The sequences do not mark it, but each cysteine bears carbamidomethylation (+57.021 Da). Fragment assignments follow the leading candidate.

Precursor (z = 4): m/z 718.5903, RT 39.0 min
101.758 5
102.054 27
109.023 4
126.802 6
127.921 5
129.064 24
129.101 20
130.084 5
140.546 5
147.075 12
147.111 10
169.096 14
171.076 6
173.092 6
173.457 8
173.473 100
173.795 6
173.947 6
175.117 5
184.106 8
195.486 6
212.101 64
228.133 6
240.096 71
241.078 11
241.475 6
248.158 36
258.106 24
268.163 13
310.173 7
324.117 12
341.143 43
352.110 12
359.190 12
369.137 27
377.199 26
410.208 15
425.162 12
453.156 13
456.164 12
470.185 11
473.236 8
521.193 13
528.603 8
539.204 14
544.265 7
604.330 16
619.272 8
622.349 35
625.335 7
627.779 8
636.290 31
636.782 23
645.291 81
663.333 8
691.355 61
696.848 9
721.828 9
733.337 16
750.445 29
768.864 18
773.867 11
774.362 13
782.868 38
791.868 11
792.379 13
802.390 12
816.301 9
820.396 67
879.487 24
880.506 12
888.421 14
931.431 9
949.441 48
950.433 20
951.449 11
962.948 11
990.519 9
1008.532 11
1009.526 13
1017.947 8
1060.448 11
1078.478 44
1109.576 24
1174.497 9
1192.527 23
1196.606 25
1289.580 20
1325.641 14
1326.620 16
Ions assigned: 147.11 y1, 248.16 y2, 377.20 y3, 604.33 y5, 691.36 y6, 820.40 y7, 949.44 y8, 1078.48 y9, 1192.53 y10, 1289.58 y11, 645.29 y11++, 258.11 b2, 791.87 b14++, 129.10 y1-H2O, 130.08 y1-NH3, 359.19 y3-H2O, 802.39 y7-H2O, 931.43 y8-H2O, 636.29 y11-H2O++, 636.78 y11-NH3++, 721.83 y13-NH3++, 240.10 b2-H2O, 241.08 b2-NH3, 369.14 b3-H2O, 456.16 b4-H2O, 733.34 b13-H2O++, 782.87 b14-H2O++, 888.42 b16-H2O++, 1017.95 b18-NH3++, 102.05 a1, 169.10 internal-PA, 184.11 internal-PN-CO, 212.10 internal-PN, 228.13 internal-NI, 268.16 internal-PAV, 341.14 internal-PNE, 470.19 internal-PNEE, 622.35 internal-PKEPAV
ID: EQESTEEKPKEPAVPNEEESNIETK - high
PTMs: none; Mass error: +0.5 ppm; Matched intensity: 60%; Bond coverage: 11 of 24; Observed mass: 2870.332 Da

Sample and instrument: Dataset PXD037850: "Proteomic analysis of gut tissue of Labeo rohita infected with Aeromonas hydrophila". The biological source of the sample is Labeo rohita. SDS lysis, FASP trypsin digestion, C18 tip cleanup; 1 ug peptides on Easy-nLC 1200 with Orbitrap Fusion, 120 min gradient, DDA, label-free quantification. Sample conditions: material: intestine tissue; treatment: vehicle (PBS injection); time: 48 hours post infection. Digest: trypsin. Spectra from Orbitrap Fusion, fragmentation method HCD.